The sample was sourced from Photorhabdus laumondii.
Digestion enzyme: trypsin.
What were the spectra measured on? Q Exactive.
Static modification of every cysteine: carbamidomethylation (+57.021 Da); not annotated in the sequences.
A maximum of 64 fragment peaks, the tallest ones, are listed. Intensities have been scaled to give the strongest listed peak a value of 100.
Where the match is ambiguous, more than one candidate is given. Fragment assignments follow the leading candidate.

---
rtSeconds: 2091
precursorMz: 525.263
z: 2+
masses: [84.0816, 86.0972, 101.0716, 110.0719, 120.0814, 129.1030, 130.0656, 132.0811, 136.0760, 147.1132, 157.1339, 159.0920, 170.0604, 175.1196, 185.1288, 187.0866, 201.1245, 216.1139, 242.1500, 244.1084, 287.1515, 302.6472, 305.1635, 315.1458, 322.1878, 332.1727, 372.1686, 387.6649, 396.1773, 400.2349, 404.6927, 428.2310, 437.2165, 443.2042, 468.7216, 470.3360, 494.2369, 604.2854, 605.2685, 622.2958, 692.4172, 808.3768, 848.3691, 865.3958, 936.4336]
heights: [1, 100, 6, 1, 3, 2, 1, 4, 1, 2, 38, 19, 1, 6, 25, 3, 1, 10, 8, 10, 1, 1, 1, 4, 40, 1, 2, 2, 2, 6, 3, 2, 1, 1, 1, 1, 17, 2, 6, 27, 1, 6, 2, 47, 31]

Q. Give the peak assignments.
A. 175.1196 y1+, 322.1878 y2+, 437.2165 y3+, 494.2369 y4+, 622.2958 y5+, 808.3768 y6+, 404.6927 y6++, 865.3958 y7+, 936.4336 y8+, 468.7216 y8++, 185.1288 b2+, 242.1500 b3+, 428.2310 b4+, 305.1635 y2-NH3+, 604.2854 y5-H2O+, 605.2685 y5-NH3+, 302.6472 y5-H2O++, 396.1773 y6-NH3++, 848.3691 y7-NH3+, 157.1339 a2+, 400.2349 a4+, 216.1139 int GW-CO, 244.1084 int GW, 287.1515 int WQ-CO, 315.1458 int WQ, 372.1686 int GWQ, 443.2042 int AGWQ, 86.0972 imm L/I, 101.0716 imm Q, 120.0814 imm F, 159.0920 imm W

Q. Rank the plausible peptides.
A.
- IAGWQGDFR [almost certain]

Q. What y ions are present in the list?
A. y1, y2, y3, y4, y5, y6, y7 and y8.

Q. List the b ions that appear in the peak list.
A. b2, b3 and b4.

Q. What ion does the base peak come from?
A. Ion: imm L/I. m/z: 86.0972. Corresponds to the immonium ion of leucine or isoleucine.

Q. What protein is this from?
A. ABC transporter substrate-binding protein (GPY51_01635, A0A6L9JFS6), residues 73 to 81.